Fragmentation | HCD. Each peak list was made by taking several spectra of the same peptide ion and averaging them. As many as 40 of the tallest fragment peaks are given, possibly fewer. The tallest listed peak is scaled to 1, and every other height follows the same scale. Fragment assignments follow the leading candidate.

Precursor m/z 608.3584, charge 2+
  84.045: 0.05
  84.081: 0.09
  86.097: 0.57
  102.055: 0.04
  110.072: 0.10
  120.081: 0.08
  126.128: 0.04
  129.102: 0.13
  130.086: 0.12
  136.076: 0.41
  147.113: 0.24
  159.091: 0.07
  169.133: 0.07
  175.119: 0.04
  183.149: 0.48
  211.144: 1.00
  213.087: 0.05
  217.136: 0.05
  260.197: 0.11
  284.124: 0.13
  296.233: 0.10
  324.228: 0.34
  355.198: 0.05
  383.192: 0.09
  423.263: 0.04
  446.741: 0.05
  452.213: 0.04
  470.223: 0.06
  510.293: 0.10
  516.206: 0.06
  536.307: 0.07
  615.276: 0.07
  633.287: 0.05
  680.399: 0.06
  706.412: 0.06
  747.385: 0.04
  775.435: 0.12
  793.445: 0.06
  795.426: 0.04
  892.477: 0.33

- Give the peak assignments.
  imm(E-H2O) 84.045 | imm(K-NH3) 84.081 | imm(L/I) 86.097 | imm(E) 102.055 | imm(F) 120.081 | y(1)-H2O 129.102 | y(1)-NH3 130.086 | y(1) 147.113 | a(2) 183.149 | b(2) 211.144 | y(2) 260.197 | a(3) 296.233 | b(3) 324.228 | y(4) 536.307

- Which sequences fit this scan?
  PLIREAEFIK (99%)

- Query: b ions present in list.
  b2 and b3.